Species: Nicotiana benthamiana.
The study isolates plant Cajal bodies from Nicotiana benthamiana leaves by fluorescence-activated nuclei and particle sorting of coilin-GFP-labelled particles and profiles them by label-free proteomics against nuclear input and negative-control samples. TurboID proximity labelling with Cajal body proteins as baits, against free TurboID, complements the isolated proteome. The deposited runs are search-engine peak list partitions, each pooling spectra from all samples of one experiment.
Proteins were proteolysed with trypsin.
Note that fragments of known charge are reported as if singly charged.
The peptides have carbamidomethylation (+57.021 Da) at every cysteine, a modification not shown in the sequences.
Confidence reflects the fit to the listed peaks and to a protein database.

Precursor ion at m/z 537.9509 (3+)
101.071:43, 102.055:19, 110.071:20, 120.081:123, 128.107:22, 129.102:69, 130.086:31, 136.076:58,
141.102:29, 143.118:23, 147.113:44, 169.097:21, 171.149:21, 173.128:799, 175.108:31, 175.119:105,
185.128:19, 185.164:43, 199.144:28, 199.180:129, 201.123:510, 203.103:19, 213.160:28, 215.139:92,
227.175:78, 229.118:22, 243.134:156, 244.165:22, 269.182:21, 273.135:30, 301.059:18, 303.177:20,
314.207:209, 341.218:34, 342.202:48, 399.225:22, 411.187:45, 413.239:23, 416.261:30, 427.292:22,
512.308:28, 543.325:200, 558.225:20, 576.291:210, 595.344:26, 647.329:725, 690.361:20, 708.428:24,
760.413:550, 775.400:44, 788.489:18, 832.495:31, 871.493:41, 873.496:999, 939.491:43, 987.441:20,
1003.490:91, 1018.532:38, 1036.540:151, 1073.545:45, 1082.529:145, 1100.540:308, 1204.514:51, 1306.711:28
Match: IEVVAPPTDM(+15.99)PLSAR - confident
Chemical formula: C70H118N18O23S; Calculated mass: 1610.8338 Da; Mass error: -1.8 ppm; Bond coverage: 7 of 14; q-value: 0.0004; Order taken from the database: I1-E2, V4-A5, P7-D9, P11-A14
Fragment matches: y(10) 1100.540 | a(3) 314.207 | y(5) 543.325 | b(2) 243.134 | y(10)-CH4SO 1036.540 | y(10)-H2O 1082.529 | y(1) 175.119 | a(2) 215.139 | y(9) 1003.490 | b(3) 342.202 | int(PPTD) 411.187 | y(9)-CH4SO 939.491 | b(5) 512.308 | int(EVVA) 399.225 | int(PPTDM(+15.99)) 558.225 | y(6) 690.361 | imm. E 102.055